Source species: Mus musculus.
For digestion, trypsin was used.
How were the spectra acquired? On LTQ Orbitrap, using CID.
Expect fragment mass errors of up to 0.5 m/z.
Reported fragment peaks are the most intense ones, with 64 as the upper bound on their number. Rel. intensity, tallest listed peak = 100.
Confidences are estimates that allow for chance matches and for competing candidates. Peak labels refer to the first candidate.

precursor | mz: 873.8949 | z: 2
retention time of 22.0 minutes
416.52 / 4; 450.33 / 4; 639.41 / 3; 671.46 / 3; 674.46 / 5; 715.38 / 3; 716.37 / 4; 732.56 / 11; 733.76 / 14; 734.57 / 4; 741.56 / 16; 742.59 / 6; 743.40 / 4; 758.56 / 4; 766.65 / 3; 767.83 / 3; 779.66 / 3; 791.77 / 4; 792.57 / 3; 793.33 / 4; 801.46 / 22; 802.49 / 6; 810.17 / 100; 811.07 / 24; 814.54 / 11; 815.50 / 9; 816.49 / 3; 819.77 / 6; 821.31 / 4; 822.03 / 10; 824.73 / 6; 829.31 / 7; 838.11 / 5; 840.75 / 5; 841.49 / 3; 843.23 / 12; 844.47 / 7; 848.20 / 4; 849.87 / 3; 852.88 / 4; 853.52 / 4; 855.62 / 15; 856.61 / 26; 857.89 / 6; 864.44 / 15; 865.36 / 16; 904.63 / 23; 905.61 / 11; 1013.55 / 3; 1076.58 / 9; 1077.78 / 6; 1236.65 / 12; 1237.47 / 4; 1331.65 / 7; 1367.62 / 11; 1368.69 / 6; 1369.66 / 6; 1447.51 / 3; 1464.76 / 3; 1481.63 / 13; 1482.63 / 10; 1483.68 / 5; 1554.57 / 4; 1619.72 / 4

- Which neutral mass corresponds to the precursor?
  1745.775 Da, obtained as 2 × (m/z − 1.00728).

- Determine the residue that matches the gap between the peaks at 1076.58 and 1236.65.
  For a gap of 160.07, the match is cysteine (C) with carbamidomethylation, with residue mass 160.03.

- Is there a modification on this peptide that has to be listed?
  Yes. What should be reported: carbamidomethylation on C5.

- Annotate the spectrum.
  y3 = 416.52, y5 = 674.46, y7 = 904.63, y9 = 1076.58, y10 = 1236.65, y11 = 1367.62, y12 = 1481.63, y12(2+) = 741.56, y13(2+) = 810.17, b5 = 671.46, b7 = 843.23, b11 = 1331.65, y12-17 = 1464.76, y12-18(2+) = 732.56, b13-18 = 1554.57, y7 M+1 = 905.61, y9 M+1 = 1077.78, y10 M+1 = 1237.47, y11 M+1 = 1368.69, y12 M+1 = 1482.63

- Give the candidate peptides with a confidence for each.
  1. KHNMC(+57.02)GDTEEEKIR, confident